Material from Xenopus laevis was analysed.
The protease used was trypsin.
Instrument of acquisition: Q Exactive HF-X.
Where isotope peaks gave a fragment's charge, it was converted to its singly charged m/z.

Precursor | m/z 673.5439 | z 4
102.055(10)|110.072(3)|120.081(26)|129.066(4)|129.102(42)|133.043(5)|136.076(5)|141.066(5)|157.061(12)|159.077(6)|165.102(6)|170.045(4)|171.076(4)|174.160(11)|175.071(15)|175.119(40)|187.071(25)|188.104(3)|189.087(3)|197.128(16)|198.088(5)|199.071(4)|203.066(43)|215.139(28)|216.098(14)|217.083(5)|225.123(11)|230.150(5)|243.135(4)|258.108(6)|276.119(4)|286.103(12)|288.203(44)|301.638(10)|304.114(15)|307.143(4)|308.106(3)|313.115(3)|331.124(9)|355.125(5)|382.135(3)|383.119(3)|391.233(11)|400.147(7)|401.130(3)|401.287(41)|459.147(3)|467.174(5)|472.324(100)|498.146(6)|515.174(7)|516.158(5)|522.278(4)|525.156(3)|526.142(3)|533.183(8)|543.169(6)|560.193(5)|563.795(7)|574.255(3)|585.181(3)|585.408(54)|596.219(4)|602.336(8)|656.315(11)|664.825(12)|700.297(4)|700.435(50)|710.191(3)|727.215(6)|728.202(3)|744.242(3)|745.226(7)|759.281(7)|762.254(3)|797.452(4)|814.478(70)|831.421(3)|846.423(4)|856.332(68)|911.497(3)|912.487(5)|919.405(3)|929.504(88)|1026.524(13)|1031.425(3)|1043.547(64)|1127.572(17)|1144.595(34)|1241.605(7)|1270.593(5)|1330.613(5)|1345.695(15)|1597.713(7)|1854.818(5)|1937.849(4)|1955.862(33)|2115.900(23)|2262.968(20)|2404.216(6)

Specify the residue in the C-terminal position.
K, that is, lysine.

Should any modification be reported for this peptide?
Yes. On the peptide: carbamidomethylation on C6, carbamidomethylation on C19 and carbamidomethylation on C20.

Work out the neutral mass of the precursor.
Applying (m/z − 1.00728) × 4 yields 2690.146 Da.

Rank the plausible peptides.
1) ELGEFC[Carbamidomethyl]TQEHEVFTKPYEC[Carbamidomethyl]C[Carbamidomethyl]K, probability 99%

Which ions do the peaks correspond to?
102.055 is a1 | 110.072 is immonium H | 120.081 is immonium F | 129.102 is y1-H2O | 133.043 is immonium C(cam) | 136.076 is immonium Y | 215.139 is a2 | 225.123 is b2-H2O | 243.135 is b2 | 307.143 is y2 | 467.174 is y3 | 596.219 is y4 | 759.281 is y5 | 856.332 is y6 | 919.405 is y14-NH3++ | 1597.713 is y12 | 1854.818 is y14 | 1937.849 is y15-H2O | 1955.862 is y15 | 2115.900 is y16 | 2262.968 is y17

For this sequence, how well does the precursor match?
Theoretical m/z 673.5436; mass error +0.5 ppm.

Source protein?
Extracellular matrix protein 1 (LOC108699341, A0A1L8FBY0), residues 304 to 324.

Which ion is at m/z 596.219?
That's y4 at m/z 596.219, in other words the last 4 residues (ECCK), charge 1+.